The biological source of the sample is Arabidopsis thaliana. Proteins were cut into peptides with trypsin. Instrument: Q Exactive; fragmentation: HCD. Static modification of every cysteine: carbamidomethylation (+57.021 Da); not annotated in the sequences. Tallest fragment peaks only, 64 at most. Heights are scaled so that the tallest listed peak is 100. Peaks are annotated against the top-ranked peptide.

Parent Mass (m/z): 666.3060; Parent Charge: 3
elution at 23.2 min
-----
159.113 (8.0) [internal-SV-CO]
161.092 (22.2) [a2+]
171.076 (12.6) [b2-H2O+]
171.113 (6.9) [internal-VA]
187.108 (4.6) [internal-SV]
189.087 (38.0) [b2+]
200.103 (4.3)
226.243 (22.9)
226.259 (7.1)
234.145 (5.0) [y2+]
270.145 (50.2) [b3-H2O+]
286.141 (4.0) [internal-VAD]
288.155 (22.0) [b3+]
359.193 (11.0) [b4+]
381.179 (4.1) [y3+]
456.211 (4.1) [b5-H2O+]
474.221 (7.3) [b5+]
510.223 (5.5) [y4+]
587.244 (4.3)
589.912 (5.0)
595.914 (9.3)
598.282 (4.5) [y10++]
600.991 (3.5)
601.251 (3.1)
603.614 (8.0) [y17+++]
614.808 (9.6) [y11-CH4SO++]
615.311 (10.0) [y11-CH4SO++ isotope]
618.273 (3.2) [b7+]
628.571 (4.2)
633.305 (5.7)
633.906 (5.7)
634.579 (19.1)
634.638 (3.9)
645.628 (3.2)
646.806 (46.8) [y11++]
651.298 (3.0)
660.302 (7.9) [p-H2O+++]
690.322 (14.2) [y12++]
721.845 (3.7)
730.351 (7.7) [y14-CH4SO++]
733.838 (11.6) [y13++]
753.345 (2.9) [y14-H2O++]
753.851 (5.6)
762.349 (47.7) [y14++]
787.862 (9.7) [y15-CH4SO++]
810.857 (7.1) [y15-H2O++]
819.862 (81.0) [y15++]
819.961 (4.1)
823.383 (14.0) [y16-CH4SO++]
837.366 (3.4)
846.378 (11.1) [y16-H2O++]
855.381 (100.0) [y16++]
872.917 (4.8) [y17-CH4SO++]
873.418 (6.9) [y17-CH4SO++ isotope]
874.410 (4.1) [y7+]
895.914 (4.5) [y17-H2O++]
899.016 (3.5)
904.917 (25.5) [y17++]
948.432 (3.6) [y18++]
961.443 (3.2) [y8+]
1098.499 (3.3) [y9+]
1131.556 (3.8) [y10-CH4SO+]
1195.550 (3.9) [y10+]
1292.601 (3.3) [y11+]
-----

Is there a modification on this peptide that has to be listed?
Yes, record oxidation on M17.

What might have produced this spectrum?
TSVADGSSPPHSHNIEM(ox)SK (confidence 0.99)